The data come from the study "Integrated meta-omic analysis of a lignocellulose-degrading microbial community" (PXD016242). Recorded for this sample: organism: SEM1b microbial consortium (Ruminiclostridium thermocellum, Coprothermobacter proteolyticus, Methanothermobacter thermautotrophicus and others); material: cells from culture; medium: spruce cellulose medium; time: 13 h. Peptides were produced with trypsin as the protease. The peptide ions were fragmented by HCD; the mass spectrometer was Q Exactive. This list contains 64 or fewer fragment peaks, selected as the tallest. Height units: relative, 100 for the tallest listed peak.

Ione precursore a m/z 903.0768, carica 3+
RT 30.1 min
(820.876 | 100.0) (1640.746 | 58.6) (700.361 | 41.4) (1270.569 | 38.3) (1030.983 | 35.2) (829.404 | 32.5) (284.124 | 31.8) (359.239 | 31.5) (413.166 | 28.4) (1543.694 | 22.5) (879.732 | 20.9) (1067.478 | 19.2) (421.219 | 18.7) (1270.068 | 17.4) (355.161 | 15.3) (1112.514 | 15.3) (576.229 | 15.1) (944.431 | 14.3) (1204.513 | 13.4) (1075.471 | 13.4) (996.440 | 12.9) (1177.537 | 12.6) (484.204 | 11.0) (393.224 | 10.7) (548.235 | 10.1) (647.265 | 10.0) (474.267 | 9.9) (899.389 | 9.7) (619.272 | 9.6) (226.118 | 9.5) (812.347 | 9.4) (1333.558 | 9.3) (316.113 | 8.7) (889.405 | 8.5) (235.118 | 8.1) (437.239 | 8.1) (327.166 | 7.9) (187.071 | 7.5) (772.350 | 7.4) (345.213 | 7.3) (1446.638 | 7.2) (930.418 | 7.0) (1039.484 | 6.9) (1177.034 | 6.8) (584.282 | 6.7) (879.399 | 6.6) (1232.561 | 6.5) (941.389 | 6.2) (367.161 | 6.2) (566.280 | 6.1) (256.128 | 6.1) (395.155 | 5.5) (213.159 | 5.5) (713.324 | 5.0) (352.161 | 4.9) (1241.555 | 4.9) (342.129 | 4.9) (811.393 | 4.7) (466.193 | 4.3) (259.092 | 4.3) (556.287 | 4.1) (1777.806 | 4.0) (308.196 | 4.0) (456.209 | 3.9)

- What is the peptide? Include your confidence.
  APGEEYPSVHPPLEEMDEPEDAIR 99%

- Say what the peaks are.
  359.239: y3, 474.267: y4, 700.361: y6, 829.404: y7, 944.431: y8, 1075.471: y9, 1204.513: y10, 1333.558: y11, 1446.638: y12, 1543.694: y13, 772.350: y13++, 1640.746: y14, 820.876: y14++, 1777.806: y15, 889.405: y15++, 1030.983: y18++, 1112.514: y19++, 1177.034: y20++, 1241.555: y21++, 1270.068: y22++, 879.399: y23+++, 226.118: b3, 355.161: b4, 484.204: b5, 647.265: b6, 930.418: b9, 1067.478: b10, 811.393: y7-H2O, 1232.561: y21-H2O++, 466.193: b5-H2O, 327.166: a4, 456.209: a5, 619.272: a6, 1039.484: a10, 187.071: internal GE, 235.118: internal HP, 259.092: internal EE, 284.124: internal PGE, 308.196: internal PPL, 316.113: internal GEE, 342.129: internal DEP, 413.166: internal PGEE, 421.219: internal PSVH, 437.239: internal PPLE, 566.280: internal PPLEE, 576.229: internal PGEEY, 1177.537: y20++ isotope, 1270.569: y22++ isotope